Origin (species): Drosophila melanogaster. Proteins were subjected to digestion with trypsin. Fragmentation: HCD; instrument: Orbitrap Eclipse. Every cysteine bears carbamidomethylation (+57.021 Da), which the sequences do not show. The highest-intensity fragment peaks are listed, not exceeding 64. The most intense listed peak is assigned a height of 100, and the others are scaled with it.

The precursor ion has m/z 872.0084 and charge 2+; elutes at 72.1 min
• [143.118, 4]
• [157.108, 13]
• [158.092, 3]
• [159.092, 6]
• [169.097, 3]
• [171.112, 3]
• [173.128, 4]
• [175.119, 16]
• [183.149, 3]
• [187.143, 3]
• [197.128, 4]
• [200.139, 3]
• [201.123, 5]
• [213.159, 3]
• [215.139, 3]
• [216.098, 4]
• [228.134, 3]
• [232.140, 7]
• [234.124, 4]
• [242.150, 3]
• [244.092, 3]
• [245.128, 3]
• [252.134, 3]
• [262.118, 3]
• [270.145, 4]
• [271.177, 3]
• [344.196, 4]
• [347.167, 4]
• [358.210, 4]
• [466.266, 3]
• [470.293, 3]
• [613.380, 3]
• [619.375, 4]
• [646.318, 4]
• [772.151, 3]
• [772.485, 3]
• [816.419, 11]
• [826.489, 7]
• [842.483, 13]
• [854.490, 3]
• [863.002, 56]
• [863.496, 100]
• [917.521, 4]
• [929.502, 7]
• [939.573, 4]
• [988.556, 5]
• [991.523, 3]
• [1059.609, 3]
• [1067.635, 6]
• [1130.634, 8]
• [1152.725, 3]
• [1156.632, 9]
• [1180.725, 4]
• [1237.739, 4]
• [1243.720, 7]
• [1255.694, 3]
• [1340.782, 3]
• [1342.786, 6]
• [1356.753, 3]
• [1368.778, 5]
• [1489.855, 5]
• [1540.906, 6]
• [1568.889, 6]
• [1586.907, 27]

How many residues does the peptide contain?
The peptide has 16 residues.

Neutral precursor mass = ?
1742.002 Da [(m/z − 1.00728) × 2].

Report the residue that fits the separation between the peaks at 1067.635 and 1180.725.
Observed 113.090, residue mass 113.084, matched to leucine or isoleucine (L/I).

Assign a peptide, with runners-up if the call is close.
RPFVIAAALQLGMSLR (99%)

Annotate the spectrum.
LG-CO internal = 143.12; y1-H2O = 157.11; y1-NH3 = 158.09; LG internal = 171.11; SL-CO internal = 173.13; y1 = 175.12; SL internal = 201.12; VI internal = 213.16; LQ internal = 242.15; PF internal = 245.13; y2-NH3 = 271.18; PFV internal = 344.20; y3-NH3 = 358.21; b9^2 = 470.29; b5 = 613.38; b12^2 = 619.38; b8 = 826.49; precursor-H2O^2 = 863.00; precursor-NH3^2 = 863.50; y8 = 917.52; b9 = 939.57; y9 = 988.56; y10 = 1059.61; b10 = 1067.64; y11 = 1130.63; a11 = 1152.73; b11 = 1180.73; b12 = 1237.74; y12 = 1243.72; a13 = 1340.78; y13 = 1342.79; b13 = 1368.78; y14 = 1489.86; a15 = 1540.91; b15 = 1568.89; y15 = 1586.91

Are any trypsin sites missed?
Missed cleavages: none.

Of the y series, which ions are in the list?
y1, y8, y9, y10, y11, y12, y13, y14 and y15.

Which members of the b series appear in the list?
b5, b8, b9, b10, b11, b12, b13 and b15.